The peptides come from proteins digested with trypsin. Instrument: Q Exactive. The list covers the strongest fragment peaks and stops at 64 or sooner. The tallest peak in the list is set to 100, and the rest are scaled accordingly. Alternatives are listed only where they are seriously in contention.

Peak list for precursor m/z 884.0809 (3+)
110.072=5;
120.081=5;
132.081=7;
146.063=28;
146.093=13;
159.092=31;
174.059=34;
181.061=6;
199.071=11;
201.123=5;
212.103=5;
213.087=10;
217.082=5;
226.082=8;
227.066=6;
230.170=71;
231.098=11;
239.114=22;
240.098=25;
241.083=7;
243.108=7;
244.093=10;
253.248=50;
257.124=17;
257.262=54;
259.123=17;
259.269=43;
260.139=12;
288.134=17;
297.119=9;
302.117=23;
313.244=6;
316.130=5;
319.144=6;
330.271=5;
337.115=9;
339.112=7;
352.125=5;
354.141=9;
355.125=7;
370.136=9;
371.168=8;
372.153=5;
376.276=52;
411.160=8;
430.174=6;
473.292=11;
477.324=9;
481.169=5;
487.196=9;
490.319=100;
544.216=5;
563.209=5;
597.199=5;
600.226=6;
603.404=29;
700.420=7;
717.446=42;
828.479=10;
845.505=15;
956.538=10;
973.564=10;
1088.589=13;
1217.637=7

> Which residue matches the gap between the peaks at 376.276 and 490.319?
The interval measures 114.043 and matches asparagine (N), residue mass 114.043.

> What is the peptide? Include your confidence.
{"[+42.0106]-MQQGGGSETEVTWEDQQNINK[+229.1629]": "99%"}

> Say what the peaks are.
146.063: a1, 159.092: imm(W), 174.059: b1, 199.071: int. SE-H2O, 201.123: int. VT, 213.087: int. ET-H2O, 217.082: int. SE, 230.170: tag ion, 231.098: int. ET, 243.108: int. QN, 244.093: int. DQ, 257.124: int. QQ, 260.139: int. TW-CO, 288.134: int. TW, 302.117: b2, 316.130: int. WE, 371.168: int. QQN, 372.153: int. DQQ, 376.276: y1, 430.174: b3, 473.292: y2-NH3, 487.196: b4, 490.319: y2, 544.216: b5, 603.404: y3, 700.420: y4-NH3, 717.446: y4, 828.479: y5-NH3, 845.505: y5, 956.538: y6-NH3, 973.564: y6, 1088.589: y7, 1217.637: y8

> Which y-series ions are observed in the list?
y1, y2, y3, y4, y5, y6, y7 and y8.

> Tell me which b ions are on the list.
b1, b2, b3, b4 and b5.

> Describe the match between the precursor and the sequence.
The m/z calculates to 884.0799, so the error is +1.1 ppm.

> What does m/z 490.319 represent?
The annotation at m/z 490.319 is y2, which stands for the last 2 residues (NK), charge 1+.